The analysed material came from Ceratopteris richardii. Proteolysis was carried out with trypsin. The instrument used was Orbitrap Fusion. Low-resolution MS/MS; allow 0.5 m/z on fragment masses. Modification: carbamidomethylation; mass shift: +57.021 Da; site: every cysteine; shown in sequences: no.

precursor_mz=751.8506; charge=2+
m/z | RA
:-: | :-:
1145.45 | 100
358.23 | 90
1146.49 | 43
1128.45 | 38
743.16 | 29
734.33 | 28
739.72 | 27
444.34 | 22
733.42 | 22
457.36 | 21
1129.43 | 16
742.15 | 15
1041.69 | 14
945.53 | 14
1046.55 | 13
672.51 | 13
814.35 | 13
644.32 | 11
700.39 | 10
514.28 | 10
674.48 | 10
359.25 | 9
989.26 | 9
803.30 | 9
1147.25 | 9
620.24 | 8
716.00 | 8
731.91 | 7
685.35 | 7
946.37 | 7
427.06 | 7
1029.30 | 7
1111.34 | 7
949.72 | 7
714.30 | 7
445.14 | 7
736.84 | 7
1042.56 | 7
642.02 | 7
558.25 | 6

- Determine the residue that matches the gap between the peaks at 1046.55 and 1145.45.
  Observed difference: 98.90. Matching residue: valine (V). Residue mass: 99.07.

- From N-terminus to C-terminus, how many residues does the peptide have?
  Peptide length = 13 residues.

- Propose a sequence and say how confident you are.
  DVDDIMNWGVPNK - secure, 99%

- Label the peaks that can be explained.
  y3+: 358.23
y4+: 457.36
y5+: 514.28
y6+: 700.39
y7+: 814.35
y8+: 945.53
b5+: 558.25
b7+: 803.30
b8+: 989.26
b9+: 1046.55
b10+: 1145.45
y12-H2O++: 685.35
b4-H2O+: 427.06
b9-NH3+: 1029.30
b10-NH3+: 1128.45
p-H2O++: 743.16
y3+ isotope: 359.25
y8+ isotope: 946.37
b10-NH3+ isotope: 1129.43
b10+ isotope: 1146.49